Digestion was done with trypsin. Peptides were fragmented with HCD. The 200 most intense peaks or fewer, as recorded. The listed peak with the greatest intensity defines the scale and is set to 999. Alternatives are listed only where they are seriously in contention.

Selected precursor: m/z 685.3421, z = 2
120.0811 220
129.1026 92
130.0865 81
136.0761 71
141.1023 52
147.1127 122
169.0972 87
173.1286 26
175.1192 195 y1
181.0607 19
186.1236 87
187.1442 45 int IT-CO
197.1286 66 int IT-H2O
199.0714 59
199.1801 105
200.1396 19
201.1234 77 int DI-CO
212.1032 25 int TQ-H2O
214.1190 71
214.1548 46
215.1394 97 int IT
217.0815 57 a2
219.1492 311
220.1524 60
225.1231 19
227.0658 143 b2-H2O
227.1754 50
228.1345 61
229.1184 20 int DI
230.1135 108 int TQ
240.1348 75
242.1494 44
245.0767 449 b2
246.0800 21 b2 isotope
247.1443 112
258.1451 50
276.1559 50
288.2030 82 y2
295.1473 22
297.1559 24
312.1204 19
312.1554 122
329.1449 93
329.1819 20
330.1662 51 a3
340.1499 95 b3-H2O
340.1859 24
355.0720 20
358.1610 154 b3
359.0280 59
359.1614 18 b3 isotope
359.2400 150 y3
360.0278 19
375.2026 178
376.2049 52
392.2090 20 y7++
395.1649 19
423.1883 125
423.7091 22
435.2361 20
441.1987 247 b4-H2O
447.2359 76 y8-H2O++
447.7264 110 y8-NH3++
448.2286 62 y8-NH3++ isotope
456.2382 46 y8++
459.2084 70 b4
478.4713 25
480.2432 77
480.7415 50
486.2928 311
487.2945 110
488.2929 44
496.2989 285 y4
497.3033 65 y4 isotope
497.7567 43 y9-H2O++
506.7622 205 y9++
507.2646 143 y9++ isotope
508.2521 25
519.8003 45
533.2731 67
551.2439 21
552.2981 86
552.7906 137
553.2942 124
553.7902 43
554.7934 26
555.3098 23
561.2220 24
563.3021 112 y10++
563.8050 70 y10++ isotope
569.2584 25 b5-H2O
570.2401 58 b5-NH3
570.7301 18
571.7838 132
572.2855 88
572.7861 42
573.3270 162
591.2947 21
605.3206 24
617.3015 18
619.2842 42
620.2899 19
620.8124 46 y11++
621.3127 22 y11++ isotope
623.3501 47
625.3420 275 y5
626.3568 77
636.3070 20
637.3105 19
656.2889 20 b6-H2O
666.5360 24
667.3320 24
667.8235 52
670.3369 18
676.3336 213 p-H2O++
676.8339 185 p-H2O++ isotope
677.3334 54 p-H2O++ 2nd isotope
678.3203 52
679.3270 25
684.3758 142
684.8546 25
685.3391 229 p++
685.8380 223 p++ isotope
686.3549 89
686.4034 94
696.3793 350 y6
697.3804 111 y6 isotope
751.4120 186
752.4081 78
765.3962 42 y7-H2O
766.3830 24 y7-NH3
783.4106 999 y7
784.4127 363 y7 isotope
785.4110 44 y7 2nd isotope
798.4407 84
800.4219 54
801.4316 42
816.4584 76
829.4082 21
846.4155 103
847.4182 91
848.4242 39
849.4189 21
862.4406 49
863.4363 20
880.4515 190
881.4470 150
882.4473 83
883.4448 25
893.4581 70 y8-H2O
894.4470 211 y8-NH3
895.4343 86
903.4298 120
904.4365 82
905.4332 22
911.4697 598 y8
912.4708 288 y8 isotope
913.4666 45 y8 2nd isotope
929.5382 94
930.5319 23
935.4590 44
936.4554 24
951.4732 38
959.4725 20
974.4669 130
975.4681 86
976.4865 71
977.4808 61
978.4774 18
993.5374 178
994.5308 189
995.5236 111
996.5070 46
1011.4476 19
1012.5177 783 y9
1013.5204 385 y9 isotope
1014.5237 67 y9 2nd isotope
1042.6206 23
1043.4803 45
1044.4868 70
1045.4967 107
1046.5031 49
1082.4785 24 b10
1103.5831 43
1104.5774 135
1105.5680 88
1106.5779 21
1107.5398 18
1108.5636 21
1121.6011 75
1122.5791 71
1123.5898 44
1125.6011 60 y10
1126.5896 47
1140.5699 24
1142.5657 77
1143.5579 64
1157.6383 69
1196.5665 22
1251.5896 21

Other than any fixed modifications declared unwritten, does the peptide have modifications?
Yep: deamidation on Q8.

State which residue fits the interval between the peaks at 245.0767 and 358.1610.
A gap of 113.0843 fits leucine or isoleucine (L/I), residue mass 113.0841.

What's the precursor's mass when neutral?
A neutral mass of 1368.670 Da follows from (m/z − 1.00728) × 2.

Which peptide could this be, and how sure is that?
* EDITQSAQ[Deamidated]HALR, high
Another precursor seems to contribute: FVQLEGAHPLEK, 2+, precursor 684.37. Ions: 147.1127 y1, 247.1443 b2, 276.1559 y2, 375.2026 b3, 486.2928 y4, 623.3501 y5, 751.4120 y7, 880.4515 y8, 882.4473 b8, 993.5374 y9, 1121.6011 y10